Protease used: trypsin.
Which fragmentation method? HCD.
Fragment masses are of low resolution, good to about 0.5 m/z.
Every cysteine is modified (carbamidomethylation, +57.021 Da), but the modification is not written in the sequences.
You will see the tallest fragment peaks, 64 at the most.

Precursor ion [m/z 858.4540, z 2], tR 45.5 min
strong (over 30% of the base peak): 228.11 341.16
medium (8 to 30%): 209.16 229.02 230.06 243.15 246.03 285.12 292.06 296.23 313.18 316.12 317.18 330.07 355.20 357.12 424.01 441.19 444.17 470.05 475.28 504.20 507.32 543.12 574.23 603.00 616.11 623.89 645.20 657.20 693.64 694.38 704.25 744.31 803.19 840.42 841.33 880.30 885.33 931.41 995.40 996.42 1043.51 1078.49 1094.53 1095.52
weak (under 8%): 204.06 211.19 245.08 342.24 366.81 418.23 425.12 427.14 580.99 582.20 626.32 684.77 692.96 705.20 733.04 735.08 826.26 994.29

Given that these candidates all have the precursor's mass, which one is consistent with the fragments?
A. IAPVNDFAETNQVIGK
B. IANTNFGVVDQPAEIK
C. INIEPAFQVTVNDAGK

Answer: C

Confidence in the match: 99%
Peak identities:
228.11	b2
341.16	b3
995.40	b9-NH3
704.25	y7
1095.52	b10-H2O
996.42	b9-NH3 13C
623.89	y12²⁺
504.20	y5
470.05	b4
1078.49	y10
313.18	a3
931.41	y9
204.06	y2
705.20	y7 13C